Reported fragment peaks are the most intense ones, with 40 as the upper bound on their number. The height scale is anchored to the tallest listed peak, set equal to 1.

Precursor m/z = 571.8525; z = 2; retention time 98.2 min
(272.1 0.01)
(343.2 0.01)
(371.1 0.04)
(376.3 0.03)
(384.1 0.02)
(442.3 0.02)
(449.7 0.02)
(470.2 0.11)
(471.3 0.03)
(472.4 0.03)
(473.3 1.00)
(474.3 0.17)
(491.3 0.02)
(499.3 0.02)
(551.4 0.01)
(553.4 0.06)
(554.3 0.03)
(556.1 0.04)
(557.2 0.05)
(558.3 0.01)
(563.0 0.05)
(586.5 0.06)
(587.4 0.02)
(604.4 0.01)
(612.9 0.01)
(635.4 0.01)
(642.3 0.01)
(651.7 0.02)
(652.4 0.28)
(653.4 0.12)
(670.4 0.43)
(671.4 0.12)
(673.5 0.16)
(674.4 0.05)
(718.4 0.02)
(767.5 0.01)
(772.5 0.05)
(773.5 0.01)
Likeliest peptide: GDVVVSLPK(tmt), very strong, 99%
Modified residues: a TMT 6/10/11-plex tag on K9
Chemical formula: C49[13C]4H92N11[15N]O15
Calculated monoisotopic mass: 1141.6910 Da
Precursor mass error: -0.5 ppm
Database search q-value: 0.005
Neutral mass: 1141.690 Da
Fragment assignments:
mz,ion
371.1,b4
376.3,y1
470.2,b5
471.3,b5 isotope
473.3,y2
474.3,y2 isotope
557.2,b6
558.3,b6 isotope
563.0,precursor-H2O(2+)
586.5,y3
587.4,y3 isotope
652.4,b7-H2O
653.4,b7-H2O isotope
670.4,b7
671.4,b7 isotope
673.5,y4
674.4,y4 isotope
767.5,b8
772.5,y5
773.5,y5 isotope

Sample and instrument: Sample organism: Homo sapiens. Digest: trypsin. Instrument: Orbitrap Fusion, CID. Fragments were measured at unit resolution, so match them within 0.5 m/z.